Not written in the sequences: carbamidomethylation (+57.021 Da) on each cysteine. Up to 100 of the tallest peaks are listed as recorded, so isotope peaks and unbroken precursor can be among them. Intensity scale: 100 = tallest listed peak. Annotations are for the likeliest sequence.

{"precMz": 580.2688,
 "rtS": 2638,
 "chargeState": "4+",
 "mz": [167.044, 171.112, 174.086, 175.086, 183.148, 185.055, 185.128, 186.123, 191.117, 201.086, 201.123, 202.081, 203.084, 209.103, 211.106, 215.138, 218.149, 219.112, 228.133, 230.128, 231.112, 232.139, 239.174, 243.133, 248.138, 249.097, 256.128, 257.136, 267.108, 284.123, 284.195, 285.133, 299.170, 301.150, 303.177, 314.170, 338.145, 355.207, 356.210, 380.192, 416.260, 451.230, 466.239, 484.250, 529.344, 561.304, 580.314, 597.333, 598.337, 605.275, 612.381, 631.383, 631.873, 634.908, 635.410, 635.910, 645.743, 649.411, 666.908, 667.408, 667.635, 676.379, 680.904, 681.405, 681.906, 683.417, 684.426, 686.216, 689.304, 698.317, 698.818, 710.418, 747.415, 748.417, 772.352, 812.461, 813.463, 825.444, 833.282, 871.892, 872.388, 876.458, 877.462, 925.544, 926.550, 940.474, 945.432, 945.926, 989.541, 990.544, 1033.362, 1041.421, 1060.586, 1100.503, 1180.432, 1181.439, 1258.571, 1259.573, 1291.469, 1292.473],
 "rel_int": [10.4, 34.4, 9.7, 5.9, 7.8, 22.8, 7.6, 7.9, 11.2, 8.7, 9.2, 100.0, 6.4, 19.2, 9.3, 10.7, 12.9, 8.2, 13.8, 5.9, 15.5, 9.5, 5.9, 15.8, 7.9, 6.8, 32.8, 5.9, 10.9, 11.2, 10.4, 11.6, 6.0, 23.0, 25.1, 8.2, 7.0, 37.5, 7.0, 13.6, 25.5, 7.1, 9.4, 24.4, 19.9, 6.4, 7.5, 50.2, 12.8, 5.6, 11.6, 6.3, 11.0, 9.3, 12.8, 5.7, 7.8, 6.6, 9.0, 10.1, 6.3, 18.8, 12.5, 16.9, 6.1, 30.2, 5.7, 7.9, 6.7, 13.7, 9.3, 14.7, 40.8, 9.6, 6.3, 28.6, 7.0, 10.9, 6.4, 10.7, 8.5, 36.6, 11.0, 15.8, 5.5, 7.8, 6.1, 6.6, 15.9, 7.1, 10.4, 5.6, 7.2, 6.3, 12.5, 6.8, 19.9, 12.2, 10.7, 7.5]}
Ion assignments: 218.149 -> y_2 +AK, 355.207 -> y_3 +H, 484.250 -> y_4 +E, 597.333 -> y_5 +L, 299.170 -> y_5^2+, 710.418 -> y_6 +I, 825.444 -> y_7 +D, 940.474 -> y_8 +D, 1100.503 -> y_9 +C, 1258.571 -> y_11 +GT, 698.317 -> y_12^2+ +H, 871.892 -> y_15^2+ +AEF, 945.432 -> y_16^2+ +F, 202.081 -> b_2 +SN, 301.150 -> b_3 +V, 201.123 -> y_2-NH3, 466.239 -> y_4-H2O, 185.055 -> b_2-NH3, 284.123 -> b_3-NH3, 174.086 -> a_2, 338.145 -> internal EHA, 380.192 -> internal LEH, 451.230 -> internal LEHA, 203.084 -> b_2 isotope, 356.210 -> y_3 isotope, 598.337 -> y_5 isotope, 698.818 -> y_12^2+ isotope, 872.388 -> y_15^2+ isotope, 1259.573 -> y_11 isotope
Proposed peptide: SNVQFAEFHGTCDDILEHAK (almost certain, 99%)
Precursor error: +1.2 ppm | Share of listed intensity explained: 37% | Backbone bonds with an ion: 14 of 19 | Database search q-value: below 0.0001 | From protein: NAD(P)-binding domain-containing protein (PTTT1_LOCUS31397, A0A8J9SAC1) | Residues: 155-174 | Species: Phaeodactylum tricornutum | Measured neutral mass: 2317.046 Da | Stretches of unproven order: S1-N2, A6-F8, G10-T11, A19-K20

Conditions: The material is from Phaeodactylum tricornutum. Recorded for this sample: material: cells. Protein digestion was performed with trypsin. Note that the instrument was Q Exactive Plus.